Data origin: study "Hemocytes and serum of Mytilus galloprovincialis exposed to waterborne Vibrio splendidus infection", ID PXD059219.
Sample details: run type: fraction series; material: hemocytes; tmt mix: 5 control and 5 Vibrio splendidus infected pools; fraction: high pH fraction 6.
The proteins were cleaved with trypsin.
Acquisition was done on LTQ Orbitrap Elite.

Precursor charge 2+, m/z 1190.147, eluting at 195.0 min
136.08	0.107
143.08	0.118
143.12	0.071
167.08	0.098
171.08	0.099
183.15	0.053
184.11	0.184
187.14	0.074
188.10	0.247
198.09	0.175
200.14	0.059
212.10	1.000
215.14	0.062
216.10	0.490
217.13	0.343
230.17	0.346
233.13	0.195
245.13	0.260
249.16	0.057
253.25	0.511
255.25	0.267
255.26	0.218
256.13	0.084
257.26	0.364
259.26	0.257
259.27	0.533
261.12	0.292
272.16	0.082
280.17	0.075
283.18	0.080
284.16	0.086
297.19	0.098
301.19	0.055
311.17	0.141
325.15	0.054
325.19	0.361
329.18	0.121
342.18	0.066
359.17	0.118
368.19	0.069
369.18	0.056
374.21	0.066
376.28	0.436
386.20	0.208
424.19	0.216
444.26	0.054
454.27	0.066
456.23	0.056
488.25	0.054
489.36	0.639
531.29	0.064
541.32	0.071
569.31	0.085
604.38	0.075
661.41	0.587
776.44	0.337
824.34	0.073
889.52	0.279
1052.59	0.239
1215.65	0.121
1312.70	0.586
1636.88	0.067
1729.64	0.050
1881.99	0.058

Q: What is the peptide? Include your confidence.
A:
  NTLGLPFPNLPYYIDGDIK(tmt) (near certain, 99%)

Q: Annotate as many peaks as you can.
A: [(212.10, "int(PN)"), (489.36, "y2"), (661.41, "y4"), (1312.70, "y9"), (216.10, "b2"), (376.28, "y1"), (325.19, "int(PNL)"), (230.17, "tag ion"), (217.13, "int(PF-CO)"), (776.44, "y5"), (261.12, "int(PY)"), (889.52, "y6"), (245.13, "int(PF)"), (188.10, "a2"), (1052.59, "y7"), (424.19, "int(PYY)"), (386.20, "b4"), (233.13, "int(PY-CO)"), (184.11, "int(PN-CO)"), (198.09, "b2-H2O"), (311.17, "b3-H2O"), (329.18, "b3"), (1215.65, "y8"), (359.17, "int(FPN)"), (136.08, "imm Y"), (569.31, "int(PFPNL)"), (272.16, "int(TLG)"), (604.38, "y3"), (187.14, "int(TL-CO)"), (368.19, "b4-H2O"), (1636.88, "y12"), (374.21, "int(LPY)"), (342.18, "int(PFP)"), (215.14, "int(TL)"), (369.18, "b4-NH3"), (456.23, "int(PFPN)"), (301.19, "a3"), (488.25, "int(NLPY)")]

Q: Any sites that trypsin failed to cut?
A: None were missed.

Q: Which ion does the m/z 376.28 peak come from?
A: Ion y1 is the peak at m/z 376.28: the last residue (K), charge 1+.